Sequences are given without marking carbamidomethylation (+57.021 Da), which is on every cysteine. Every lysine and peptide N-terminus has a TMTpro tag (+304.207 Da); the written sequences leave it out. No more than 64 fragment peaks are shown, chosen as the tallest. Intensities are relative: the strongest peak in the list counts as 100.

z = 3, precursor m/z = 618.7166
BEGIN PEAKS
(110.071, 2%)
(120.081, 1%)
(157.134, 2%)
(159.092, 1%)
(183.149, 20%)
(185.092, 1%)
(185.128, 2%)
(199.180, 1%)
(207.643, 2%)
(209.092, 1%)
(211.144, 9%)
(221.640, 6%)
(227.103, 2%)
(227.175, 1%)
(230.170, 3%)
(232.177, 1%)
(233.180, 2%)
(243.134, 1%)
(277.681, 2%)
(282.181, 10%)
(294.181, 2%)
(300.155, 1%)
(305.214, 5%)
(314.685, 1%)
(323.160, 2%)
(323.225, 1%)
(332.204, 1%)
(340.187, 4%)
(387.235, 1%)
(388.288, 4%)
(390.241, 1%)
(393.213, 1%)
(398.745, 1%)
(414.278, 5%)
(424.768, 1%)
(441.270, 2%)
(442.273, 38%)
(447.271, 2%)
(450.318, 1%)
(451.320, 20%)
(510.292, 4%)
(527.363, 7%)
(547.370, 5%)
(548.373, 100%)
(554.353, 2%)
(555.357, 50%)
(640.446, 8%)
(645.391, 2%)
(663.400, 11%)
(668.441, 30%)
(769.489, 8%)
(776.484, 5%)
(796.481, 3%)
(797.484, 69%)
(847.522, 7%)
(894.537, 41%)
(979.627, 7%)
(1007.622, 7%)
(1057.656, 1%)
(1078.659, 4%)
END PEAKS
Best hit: HLLEPIALDPK - confident
Elemental formula: C74[13C]14H146N16[15N]4O22; Calculated mass: 1853.1272 Da; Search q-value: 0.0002; Order not fixed by the main ion series: none
Identified fragments: 110.071 [Imm-H], 157.134 [IA-CO internal], 183.149 [PI-CO internal], 185.128 [IA internal], 199.180 [LL-CO internal], 209.092 [EP-H2O internal], 211.144 [PI internal], 221.640 [b1²⁺], 227.103 [EP internal], 227.175 [LL internal], 243.134 [LE internal], 282.181 [PIA internal], 300.155 [ALD internal], 305.214 [cleaved tag], 332.204 [y3²⁺], 340.187 [LEP internal], 390.241 [b4-H2O²⁺], 414.278 [a1], 442.273 [b1], 451.320 [y1], 510.292 [PIALD internal], 527.363 [a2], 548.373 [y2], 555.357 [b2], 640.446 [a3], 645.391 [y3-H2O], 663.400 [y3], 668.441 [b3], 769.489 [a4], 776.484 [y4], 797.484 [b4], 847.522 [y5], 894.537 [b5], 979.627 [a6], 1007.622 [b6], 1057.656 [y7], 1078.659 [b7]

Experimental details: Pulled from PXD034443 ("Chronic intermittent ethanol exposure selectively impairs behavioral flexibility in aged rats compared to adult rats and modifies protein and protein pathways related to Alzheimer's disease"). This one is from Rattus norvegicus. Sample conditions: material: hippocampus; time: aged (70 weeks old at start); tmt mix: ethanol gavage and water gavage rats; fraction: 8. The proteins had been digested by trypsin. Analysis was carried out on Q Exactive HF.